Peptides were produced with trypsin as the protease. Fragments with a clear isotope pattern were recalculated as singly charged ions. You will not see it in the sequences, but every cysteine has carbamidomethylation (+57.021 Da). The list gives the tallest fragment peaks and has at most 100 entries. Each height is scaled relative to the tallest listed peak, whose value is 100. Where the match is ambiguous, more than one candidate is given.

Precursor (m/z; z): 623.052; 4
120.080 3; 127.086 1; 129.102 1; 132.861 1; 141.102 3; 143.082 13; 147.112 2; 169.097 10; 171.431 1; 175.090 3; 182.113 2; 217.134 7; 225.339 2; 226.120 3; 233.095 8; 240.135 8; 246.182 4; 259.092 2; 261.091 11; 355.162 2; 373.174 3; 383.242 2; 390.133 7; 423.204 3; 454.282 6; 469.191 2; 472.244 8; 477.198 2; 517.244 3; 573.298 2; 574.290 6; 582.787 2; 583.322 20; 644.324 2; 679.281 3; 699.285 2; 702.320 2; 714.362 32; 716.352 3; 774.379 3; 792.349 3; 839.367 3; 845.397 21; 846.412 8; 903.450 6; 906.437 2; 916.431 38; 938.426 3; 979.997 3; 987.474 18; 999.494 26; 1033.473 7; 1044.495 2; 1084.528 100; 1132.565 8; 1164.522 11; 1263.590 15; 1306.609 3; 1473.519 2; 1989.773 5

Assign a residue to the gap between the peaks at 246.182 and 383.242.
The residue mass of histidine (H) is 137.059, which matches the gap of 137.060.

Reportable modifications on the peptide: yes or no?
No.

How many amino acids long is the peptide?
A total of 23 residues.

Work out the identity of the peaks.
147.11 -> y1 +K, 246.18 -> y2 +V, 383.24 -> y3 +H, 454.28 -> y4 +A, 583.32 -> y5 +E, 714.36 -> y6 +M, 845.40 -> y7 +M, 423.20 -> y7^2+, 916.43 -> y8 +A, 987.47 -> y9 +A, 1084.53 -> y10 +P, 143.08 -> b2 +AA, 679.28 -> b6, 1306.61 -> b12, 129.10 -> y1-H2O, 141.10 -> int. PA-CO, 169.10 -> int. PA, 233.10 -> int. ME-CO, 240.14 -> int. PAA, 259.09 -> int. EE, 261.09 -> int. ME, 355.16 -> int. KDE-H2O, 373.17 -> int. KDE, 390.13 -> int. MEE, 472.24 -> int. KDEV, 477.20 -> int. EEFA, 120.08 -> imm F

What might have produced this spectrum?
AAMEEFAAIKDEVPAAMMEAHVK, probability 0.99

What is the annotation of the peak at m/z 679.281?
m/z 679.281 is assigned as b6, that is, the first 6 residues (AAMEEF), charge 1+.

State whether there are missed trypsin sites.
The count is 1, after K10.

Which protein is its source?
SWI/SNF complex subunit SMARCC2 isoform X1 (LOC118278285, A0A9R0ESI7, Spodoptera frugiperda), residues 697 to 719; the same sequence is also encoded elsewhere (other genes: 2).

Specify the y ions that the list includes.
y1, y2, y3, y4, y5, y6, y7, y8, y9 and y10.